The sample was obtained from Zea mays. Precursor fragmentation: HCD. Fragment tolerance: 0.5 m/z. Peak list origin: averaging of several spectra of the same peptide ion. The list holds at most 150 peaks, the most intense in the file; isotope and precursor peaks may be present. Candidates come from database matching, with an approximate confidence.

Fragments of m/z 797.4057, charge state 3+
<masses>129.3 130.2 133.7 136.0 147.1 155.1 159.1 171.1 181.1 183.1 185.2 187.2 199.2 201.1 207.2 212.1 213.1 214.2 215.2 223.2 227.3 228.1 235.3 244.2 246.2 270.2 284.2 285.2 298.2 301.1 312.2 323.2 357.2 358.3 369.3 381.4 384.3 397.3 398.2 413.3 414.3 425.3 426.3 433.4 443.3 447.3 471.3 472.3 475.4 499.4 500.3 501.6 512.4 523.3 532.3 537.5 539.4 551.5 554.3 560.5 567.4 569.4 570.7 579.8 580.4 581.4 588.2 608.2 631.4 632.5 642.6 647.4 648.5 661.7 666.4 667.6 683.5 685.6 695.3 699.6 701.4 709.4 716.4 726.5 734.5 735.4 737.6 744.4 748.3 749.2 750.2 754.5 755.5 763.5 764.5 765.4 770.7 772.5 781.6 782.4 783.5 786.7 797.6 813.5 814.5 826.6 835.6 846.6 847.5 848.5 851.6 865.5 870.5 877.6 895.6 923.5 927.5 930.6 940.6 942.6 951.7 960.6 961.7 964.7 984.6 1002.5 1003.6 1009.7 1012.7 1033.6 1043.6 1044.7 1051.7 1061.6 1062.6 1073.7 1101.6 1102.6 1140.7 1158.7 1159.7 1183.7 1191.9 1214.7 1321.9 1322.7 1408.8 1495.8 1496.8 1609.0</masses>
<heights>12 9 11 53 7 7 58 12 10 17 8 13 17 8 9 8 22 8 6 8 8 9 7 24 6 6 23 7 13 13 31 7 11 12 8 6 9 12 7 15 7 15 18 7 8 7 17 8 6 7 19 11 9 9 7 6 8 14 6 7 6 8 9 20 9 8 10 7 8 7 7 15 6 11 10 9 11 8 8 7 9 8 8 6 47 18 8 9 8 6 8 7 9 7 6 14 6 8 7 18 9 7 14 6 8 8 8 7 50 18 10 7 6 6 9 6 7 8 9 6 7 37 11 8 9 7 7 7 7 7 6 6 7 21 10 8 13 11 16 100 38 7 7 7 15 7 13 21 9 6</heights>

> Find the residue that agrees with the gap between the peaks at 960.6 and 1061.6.
They sit 101.0 apart, and that matches threonine (T) (residue mass 101.0).

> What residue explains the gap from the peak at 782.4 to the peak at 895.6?
Delta = 113.2; match: leucine or isoleucine (L/I) (residue mass 113.1).

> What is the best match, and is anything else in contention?
LGWNPDVLSSYPTILSFSHEK (99%)

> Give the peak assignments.
y1 = 147.1, y3 = 413.3, y3²⁺ = 207.2, y4 = 500.3, y5 = 647.4, y6 = 734.5, y7 = 847.5, y8 = 960.6, y9 = 1061.6, y10 = 1158.7, y10²⁺ = 579.8, y11 = 1321.9, y11²⁺ = 661.7, y12 = 1408.8, y13 = 1495.8, y14 = 1609.0, b2 = 171.1, b3 = 357.2, b4 = 471.3, b6 = 683.5, b7 = 782.4, b8 = 895.6, b14²⁺ = 772.5, y8-H2O = 942.6, y9-H2O = 1043.6, y10-H2O = 1140.7, b6-NH3 = 666.4, b7-NH3 = 765.4, b8-H2O = 877.6, b9-H2O = 964.7, b11-H2O = 1214.7, b14-H2O²⁺ = 763.5, immonium W = 159.1, y5 isotope = 648.5, y6 isotope = 735.4, b7 isotope = 783.5, y7 isotope = 848.5, y8 isotope = 961.7, y9 isotope = 1062.6, y10 isotope = 1159.7, y11 isotope = 1322.7, y13 isotope = 1496.8

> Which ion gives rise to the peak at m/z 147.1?
The m/z 147.1 peak is y1, meaning the last residue (K), charge 1+.

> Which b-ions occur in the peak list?
b2, b3, b4, b6, b7, b8 and b14.

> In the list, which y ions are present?
y1, y3, y4, y5, y6, y7, y8, y9, y10, y11, y12, y13 and y14.